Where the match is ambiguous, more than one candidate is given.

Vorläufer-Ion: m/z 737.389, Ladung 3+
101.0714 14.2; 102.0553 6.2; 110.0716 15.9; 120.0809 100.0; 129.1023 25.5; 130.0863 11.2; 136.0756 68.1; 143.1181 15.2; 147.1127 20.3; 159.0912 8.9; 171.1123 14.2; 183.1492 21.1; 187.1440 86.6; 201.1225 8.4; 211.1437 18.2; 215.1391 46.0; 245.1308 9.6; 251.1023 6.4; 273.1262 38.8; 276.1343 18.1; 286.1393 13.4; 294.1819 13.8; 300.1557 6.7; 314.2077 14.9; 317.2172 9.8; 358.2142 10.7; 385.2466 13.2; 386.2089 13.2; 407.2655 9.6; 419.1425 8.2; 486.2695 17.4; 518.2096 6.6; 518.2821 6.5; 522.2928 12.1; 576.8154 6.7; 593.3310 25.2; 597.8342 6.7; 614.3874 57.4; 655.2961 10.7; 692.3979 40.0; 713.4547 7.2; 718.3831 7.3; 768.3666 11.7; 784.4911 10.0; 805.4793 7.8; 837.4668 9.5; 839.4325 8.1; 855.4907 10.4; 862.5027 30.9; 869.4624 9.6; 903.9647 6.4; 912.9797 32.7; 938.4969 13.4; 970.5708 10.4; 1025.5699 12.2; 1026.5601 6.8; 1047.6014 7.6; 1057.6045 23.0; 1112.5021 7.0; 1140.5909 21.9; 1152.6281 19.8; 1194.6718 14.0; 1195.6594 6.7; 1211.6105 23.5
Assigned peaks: y6 (614.39), b2 (273.13), y17^2 (912.98), y1-18 (129.10), y10 (1057.60), y1 (147.11), immonium H (110.07), int LIS (314.21), y11 (1194.67), b3 (386.21), y1-17 (130.09), a3 (358.21), y9 (970.57), y8 (784.49), y3 (317.22), y16^2 (869.46), a2 (245.13), immonium W (159.09), int SSED (419.14), y7 (713.45), y11^2 (597.83), y17-18^2 (903.96), immonium E (102.06)
Possible sequences:
1) [+27.9949]-MLISSEDVLHSWAVPSLGLK: 0.85
Chemical formula: C100H160N24O30S; Calculated mass: 2209.1453 Da

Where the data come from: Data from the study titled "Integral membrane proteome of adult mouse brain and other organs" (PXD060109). Sample organism: Mus musculus. Experimental condition: genotype: wild type; material: heart; extract: integral membrane fraction (carbonate-extracted); time: adult. Enzymatic digestion was performed using trypsin.